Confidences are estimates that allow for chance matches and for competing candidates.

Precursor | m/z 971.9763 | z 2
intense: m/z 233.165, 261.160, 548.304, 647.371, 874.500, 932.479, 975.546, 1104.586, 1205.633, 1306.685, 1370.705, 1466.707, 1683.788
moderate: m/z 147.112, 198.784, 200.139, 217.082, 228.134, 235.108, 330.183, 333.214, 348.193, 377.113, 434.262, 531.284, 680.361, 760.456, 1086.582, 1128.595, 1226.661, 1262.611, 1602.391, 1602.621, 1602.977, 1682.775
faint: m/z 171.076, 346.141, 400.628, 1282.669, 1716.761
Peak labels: y1 = 147.112, y3 = 333.214, y4 = 434.262, y5 = 548.304, y6 = 647.371, y7 = 760.456, y8 = 874.500, y9 = 975.546, y10 = 1104.586, y11 = 1205.633, y12 = 1306.685, y13 = 1466.707, y15 = 1682.775, b2 = 261.160, b3 = 348.193, y10-H2O = 1086.582, b3-H2O = 330.183, a2 = 233.165, internal-NI-CO = 200.139, internal-SE = 217.082, internal-NI = 228.134, internal-FS = 235.108, internal-SEC[+57.0215] = 377.113, y15 iso1 = 1683.788
Matches:
1) IFSEC[+57.0215]TTETNIVNTSVK (prob. 99%)
Chemical formula: C82H135N21O31S
Calculated monoisotopic mass: 1941.9354 Da
Precursor error: +1.4 ppm
Backbone bonds with an ion: 14 of 16
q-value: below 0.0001

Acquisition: Sample origin: Schistosoma mansoni. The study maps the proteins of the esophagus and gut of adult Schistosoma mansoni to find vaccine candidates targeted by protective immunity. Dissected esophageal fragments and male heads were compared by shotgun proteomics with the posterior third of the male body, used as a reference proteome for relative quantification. Sample conditions: material: esophageal fragment; time: adult, 45 days after mouse infection. Proteolytic enzyme: trypsin.